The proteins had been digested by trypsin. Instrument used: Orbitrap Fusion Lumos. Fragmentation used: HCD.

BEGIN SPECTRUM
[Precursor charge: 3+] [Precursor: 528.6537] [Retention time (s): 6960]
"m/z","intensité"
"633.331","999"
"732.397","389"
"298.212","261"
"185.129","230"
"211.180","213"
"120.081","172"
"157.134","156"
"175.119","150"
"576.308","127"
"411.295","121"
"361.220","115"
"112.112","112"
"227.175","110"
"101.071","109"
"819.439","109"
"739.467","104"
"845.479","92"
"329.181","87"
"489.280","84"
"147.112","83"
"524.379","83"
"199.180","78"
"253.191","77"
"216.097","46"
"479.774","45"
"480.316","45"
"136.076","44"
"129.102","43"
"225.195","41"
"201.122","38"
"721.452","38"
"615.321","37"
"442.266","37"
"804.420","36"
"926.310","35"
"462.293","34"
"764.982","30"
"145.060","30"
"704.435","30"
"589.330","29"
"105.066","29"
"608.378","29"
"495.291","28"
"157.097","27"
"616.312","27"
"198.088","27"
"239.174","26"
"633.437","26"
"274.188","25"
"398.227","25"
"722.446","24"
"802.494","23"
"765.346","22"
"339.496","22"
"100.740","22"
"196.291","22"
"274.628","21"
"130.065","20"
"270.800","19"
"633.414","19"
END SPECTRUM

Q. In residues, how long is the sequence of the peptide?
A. A total of 15 residues.

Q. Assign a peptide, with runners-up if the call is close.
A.
1. LALLLSQLVGSQSVR (confidence 99%)

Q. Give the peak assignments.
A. imm. Q 101.071; int(VG-CO) 129.102; int(GS) 145.060; int(VG) 157.097; a2 157.134; y1 175.119; b2 185.129; int(SQ-H2O) 198.088; int(LL-CO) 199.180; int(LS) 201.122; int(SQ) 216.097; int(LL) 227.175; y2 274.188; b3 298.212; int(LSQ) 329.181; y3 361.220; b4 411.295; int(LLSQ) 442.266; y4 489.280; b5 524.379; y5 576.308; y6-H2O 615.321; y6-NH3 616.312; y6 633.331; b7-H2O 721.452; b7-NH3 722.446; y7 732.397; b7 739.467; y8 845.479

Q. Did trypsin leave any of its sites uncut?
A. No, none.